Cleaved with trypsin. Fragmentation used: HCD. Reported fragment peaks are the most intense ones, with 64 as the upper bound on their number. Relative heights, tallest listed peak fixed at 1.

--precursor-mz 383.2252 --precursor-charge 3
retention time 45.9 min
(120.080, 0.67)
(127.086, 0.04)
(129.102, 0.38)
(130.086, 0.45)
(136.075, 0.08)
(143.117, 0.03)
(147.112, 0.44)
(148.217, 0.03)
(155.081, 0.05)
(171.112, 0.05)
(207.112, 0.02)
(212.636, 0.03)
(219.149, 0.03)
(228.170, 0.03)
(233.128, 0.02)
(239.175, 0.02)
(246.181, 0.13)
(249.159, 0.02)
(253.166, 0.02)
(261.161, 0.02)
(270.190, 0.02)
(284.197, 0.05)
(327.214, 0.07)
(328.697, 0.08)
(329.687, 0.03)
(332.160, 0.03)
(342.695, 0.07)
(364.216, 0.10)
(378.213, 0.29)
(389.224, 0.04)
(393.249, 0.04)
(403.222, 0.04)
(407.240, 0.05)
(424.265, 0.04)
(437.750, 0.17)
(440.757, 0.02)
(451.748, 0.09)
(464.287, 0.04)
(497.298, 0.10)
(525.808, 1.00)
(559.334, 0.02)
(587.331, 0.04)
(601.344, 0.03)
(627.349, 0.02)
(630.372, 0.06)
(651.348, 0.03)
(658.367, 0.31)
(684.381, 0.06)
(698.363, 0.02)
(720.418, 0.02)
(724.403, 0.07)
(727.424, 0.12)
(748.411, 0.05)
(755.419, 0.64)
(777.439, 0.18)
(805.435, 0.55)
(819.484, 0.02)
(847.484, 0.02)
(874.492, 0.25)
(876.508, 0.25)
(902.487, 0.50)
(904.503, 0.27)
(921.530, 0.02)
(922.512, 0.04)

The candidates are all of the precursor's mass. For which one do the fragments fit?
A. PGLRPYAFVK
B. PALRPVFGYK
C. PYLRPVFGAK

Answer: A, PGLRPYAFVK. A count of matched b and y ions gives 19 for A, 2 for B and 4 for C.

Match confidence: 99%
Peak labels: imm F at 120.080 | a2 at 127.086 | y1-H2O at 129.102 | y1-NH3 at 130.086 | imm Y at 136.075 | internal GL-CO at 143.117 | y1 at 147.112 | b2 at 155.081 | internal GL at 171.112 | b4++ at 212.636 | y2-H2O at 228.170 | y2 at 246.181 | b5++ at 261.161 | internal LR at 270.190 | internal GLR at 327.214 | internal PYA at 332.160 | b6++ at 342.695 | b7++ at 378.213 | y3 at 393.249 | b4-NH3 at 407.240 | b4 at 424.265 | y7++ at 440.757 | b8++ at 451.748 | y4 at 464.287 | y8++ at 497.298 | y9++ at 525.808 | y5 at 627.349 | b6 at 684.381 | y6 at 724.403 | a7 at 727.424 | b7 at 755.419 | a8 at 874.492 | b8 at 902.487